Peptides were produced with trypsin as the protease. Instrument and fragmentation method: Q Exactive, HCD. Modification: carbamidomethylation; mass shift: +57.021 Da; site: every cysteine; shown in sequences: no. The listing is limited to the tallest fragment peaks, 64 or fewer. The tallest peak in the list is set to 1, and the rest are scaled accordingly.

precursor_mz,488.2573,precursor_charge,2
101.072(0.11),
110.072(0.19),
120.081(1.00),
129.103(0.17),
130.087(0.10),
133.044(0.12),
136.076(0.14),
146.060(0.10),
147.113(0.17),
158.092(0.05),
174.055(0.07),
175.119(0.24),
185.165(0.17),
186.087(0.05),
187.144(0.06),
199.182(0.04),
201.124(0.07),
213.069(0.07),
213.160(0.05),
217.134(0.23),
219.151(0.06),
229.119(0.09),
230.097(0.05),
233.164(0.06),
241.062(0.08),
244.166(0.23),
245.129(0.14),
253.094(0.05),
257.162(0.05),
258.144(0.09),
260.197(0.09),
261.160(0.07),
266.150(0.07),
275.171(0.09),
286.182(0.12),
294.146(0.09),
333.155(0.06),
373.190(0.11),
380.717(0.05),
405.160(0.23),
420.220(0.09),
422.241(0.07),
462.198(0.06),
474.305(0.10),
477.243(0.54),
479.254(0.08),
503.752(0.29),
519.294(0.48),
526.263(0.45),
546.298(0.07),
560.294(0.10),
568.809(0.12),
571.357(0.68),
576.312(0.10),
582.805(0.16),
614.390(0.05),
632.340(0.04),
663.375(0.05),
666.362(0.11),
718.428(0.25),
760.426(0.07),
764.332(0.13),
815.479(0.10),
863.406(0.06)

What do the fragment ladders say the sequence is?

With m/z 488.2573 and charge 2+, the precursor has a neutral mass of 974.500 Da.

Starting from water plus a proton (19.018), the y series reads from the C-terminus:
y1 175.119: +156.101 = R
y(n) 474.305: +299.186 = an unread stretch
y(n) 571.357: +97.052 = P
y(n) 718.428: +147.071 = F
y(n) 815.479: +97.051 = P
MH+ minus the last y ion: 160.03 = C(+57.02)

That gives CPFP{299.186}R; these steps do not settle the rest.

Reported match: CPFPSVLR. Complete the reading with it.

- SVL: calculated 299.185, observed 299.186
The peptide's calculated mass is 974.501 Da.

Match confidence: confident, 98%
Assignments: 120.081 is imm. F | 133.044 is a1 | 158.092 is y1-NH3 | 175.119 is y1 | 230.097 is a2 | 286.182 is y5(2+) | 405.160 is b3 | 474.305 is y4 | 479.254 is p-H2O(2+) | 571.357 is y5 | 718.428 is y6 | 815.479 is y7